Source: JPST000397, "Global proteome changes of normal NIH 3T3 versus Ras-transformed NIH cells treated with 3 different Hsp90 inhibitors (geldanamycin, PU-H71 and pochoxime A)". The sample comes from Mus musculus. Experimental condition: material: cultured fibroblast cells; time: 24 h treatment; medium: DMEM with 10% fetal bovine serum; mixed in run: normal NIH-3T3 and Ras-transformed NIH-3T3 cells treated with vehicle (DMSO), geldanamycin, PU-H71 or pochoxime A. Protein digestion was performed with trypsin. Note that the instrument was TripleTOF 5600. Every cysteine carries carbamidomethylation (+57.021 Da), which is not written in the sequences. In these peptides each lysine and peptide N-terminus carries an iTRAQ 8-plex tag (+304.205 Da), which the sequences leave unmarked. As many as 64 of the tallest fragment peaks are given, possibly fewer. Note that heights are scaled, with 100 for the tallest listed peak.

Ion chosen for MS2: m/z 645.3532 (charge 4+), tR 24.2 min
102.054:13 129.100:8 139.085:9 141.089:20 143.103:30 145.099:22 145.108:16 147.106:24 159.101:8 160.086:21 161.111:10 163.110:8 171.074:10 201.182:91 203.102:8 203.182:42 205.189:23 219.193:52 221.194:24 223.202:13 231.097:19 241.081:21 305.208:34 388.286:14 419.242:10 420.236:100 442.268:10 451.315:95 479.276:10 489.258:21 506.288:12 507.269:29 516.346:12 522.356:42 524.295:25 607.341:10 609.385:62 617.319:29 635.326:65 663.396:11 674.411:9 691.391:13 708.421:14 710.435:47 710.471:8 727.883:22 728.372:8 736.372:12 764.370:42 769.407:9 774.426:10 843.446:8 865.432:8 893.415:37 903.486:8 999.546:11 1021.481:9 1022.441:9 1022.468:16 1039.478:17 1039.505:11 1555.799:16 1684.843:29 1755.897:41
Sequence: DSQEEEKTEALTSAK, very high
Precursor mass error: -2.5 ppm
Bond coverage: 14 of 14
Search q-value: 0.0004
Fragment assignments: y1 +K = 451.315; y2 +A = 522.356; y3 +S = 609.385; y4 +T = 710.435; y13+++ = 691.391; b1 +D = 420.236; b2 +S = 507.269; b3 +Q = 635.326; b4 +E = 764.370; b5 +E = 893.415; b6 +E = 1022.468; b7++ +K = 727.883; b8 +T = 1555.799; b9 +E = 1684.843; b10 +A = 1755.897; b2-H2O = 489.258; b3-H2O = 617.319; b8-H2O++ = 769.407; a2 = 479.276; a3 = 607.341; a4 = 736.372; int TE-CO = 203.102; int TE = 231.097; int EKT = 663.396; E immonium = 102.054